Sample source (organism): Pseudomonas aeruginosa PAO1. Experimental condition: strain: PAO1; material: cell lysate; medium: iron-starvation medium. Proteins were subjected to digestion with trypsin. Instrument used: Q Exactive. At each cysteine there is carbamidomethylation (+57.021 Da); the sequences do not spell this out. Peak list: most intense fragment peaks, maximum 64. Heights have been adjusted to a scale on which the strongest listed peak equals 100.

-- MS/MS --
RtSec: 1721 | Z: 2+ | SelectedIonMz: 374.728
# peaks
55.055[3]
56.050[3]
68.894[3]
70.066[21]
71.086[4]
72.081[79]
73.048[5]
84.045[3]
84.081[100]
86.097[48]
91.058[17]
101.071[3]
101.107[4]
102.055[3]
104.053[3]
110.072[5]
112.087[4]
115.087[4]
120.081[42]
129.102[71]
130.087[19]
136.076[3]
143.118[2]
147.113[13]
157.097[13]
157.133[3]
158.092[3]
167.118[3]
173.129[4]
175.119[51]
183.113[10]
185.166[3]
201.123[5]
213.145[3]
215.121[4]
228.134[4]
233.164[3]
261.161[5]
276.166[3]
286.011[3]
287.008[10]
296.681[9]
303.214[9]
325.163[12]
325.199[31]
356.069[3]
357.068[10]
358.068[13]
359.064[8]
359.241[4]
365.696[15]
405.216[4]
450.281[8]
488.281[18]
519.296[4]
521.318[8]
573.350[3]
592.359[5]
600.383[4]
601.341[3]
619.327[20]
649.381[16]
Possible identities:
- VGAAFKR (0.99)
Modifications: none | Monoisotopic mass: 747.4392 Da | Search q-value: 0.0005 | Observed mass: 747.441 Da | Residues whose order the peaks leave open: none
Assignments: 72.08 is imm(V), 84.08 is imm(K-NH3), 101.11 is imm(K), 112.09 is imm(R-NH3), 120.08 is imm(F), 129.10 is a2, 157.10 is b2, 158.09 is y1-NH3, 175.12 is y1, 228.13 is b3, 261.16 is y4^2, 296.68 is y5^2, 303.21 is y2, 450.28 is y3, 521.32 is y4, 592.36 is y5, 649.38 is y6